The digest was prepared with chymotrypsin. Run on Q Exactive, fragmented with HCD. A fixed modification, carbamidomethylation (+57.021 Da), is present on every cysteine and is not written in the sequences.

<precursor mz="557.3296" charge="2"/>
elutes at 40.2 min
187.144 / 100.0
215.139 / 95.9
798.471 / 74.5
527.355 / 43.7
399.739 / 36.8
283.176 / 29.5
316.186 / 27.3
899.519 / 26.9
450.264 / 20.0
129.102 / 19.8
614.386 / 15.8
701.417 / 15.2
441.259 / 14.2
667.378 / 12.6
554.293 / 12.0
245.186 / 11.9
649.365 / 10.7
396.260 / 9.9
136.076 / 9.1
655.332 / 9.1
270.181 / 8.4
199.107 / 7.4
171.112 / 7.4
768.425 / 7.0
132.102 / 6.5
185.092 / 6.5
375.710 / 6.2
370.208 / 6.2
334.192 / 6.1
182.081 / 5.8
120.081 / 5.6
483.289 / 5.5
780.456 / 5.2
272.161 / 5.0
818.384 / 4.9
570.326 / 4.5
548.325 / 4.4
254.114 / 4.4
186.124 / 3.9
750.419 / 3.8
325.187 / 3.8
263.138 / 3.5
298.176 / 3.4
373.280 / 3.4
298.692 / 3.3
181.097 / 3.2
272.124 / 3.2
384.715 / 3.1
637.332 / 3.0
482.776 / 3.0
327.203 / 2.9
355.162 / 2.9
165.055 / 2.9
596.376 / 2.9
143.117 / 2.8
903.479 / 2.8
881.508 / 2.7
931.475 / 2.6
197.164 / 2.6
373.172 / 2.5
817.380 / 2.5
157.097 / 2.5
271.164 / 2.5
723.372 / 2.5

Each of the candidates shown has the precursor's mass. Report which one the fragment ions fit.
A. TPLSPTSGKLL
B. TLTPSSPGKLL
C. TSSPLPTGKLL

B
Totals of matched b and y ions: 4 for A, 12 for B and 4 for C.

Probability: 0.99
Peak identities: 132.10 [y1], 157.10 [int PS-CO], 171.11 [int TP-CO], 181.10 [int TP-H2O], 185.09 [int PS], 186.12 [int GK], 187.14 [a2], 199.11 [int TP], 215.14 [b2], 245.19 [y2], 254.11 [int PSS-H2O], 272.12 [int PSS], 283.18 [int PGK], 298.18 [b3-H2O], 298.69 [y6-H2O^2+], 316.19 [b3], 370.21 [int SPGK], 373.17 [int TPSS], 373.28 [y3], 396.26 [int PGKL], 399.74 [y8^2+], 441.26 [y9-H2O^2+], 450.26 [y9^2+], 482.78 [b10-H2O^2+], 527.36 [y5], 548.33 [prec-H2O^2+], 554.29 [int PSSPGK], 596.38 [y6-H2O], 614.39 [y6], 701.42 [y7], 723.37 [b8-H2O], 780.46 [y8-H2O], 798.47 [y8], 881.51 [y9-H2O], 899.52 [y9]